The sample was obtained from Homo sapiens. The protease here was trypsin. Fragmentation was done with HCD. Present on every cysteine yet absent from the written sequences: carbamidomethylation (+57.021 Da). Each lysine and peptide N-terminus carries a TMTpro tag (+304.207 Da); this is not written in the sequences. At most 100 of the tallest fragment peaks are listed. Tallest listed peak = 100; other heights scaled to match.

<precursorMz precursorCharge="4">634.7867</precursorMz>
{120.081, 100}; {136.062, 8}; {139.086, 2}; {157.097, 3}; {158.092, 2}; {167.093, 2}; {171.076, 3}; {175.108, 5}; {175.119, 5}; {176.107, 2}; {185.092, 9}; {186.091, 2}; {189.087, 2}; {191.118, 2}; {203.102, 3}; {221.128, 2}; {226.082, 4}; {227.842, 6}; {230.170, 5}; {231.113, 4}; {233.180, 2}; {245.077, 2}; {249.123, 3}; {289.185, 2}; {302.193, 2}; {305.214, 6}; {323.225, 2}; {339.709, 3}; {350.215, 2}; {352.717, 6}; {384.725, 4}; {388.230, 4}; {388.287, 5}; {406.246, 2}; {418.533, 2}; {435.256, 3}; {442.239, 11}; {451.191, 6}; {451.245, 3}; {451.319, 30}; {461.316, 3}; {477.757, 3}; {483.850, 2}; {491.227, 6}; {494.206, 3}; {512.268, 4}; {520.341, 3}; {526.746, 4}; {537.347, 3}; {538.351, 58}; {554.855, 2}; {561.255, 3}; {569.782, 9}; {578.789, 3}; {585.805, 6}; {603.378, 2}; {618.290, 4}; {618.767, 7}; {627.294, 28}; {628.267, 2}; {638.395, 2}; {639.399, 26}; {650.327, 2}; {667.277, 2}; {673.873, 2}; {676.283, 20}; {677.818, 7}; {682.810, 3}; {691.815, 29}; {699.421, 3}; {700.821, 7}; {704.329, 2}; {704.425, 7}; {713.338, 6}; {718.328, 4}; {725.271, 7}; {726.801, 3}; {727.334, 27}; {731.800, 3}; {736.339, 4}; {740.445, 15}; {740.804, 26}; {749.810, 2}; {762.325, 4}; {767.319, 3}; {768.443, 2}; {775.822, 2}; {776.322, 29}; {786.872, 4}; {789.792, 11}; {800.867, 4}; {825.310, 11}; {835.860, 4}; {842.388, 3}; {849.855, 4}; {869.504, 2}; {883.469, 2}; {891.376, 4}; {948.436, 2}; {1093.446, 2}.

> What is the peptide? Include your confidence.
{"RTHS[Phospho]DAS[Phospho]DDEAFTTSK": 0.98}

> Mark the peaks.
120.081 = imm. F, 171.076 = int(TS-H2O), 175.108 = int(TT-CO), 185.092 = int(TT-H2O), 189.087 = int(TS), 203.102 = int(TT), 221.128 = int(FT-CO), 231.113 = int(FT-H2O), 245.077 = int(DE), 249.123 = int(FT), 305.214 = tag ion, 350.215 = b3²⁺, 384.725 = b4-H3PO4²⁺, 435.256 = y5-H2O²⁺, 442.239 = b5-H3PO4²⁺, 451.319 = y1, 461.316 = b1, 477.757 = b6-H3PO4²⁺, 483.850 = b9³⁺, 491.227 = b5²⁺, 520.341 = y2-H2O, 526.746 = b6²⁺, 538.351 = y2, 561.255 = b7-H3PO4²⁺, 618.767 = b8-H3PO4²⁺, 639.399 = y3, 650.327 = y9-H2O²⁺, 676.283 = b9-H3PO4²⁺, 699.421 = b3, 725.271 = b9²⁺, 740.445 = y4, 740.804 = b10-H3PO4²⁺, 768.443 = b4-H3PO4, 776.322 = b11-H3PO4²⁺, 786.872 = y12-H3PO4²⁺, 789.792 = b10²⁺, 825.310 = b11²⁺, 835.860 = y12²⁺, 849.855 = b12-H3PO4²⁺, 869.504 = y5-H2O, 883.469 = b5-H3PO4

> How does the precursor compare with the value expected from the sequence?
Taking 634.7867 as the calculated m/z, the error equals 0.0 ppm.

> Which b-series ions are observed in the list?
b1, b3, b5, b6, b9, b10 and b11.

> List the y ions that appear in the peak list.
y1, y2, y3, y4 and y12.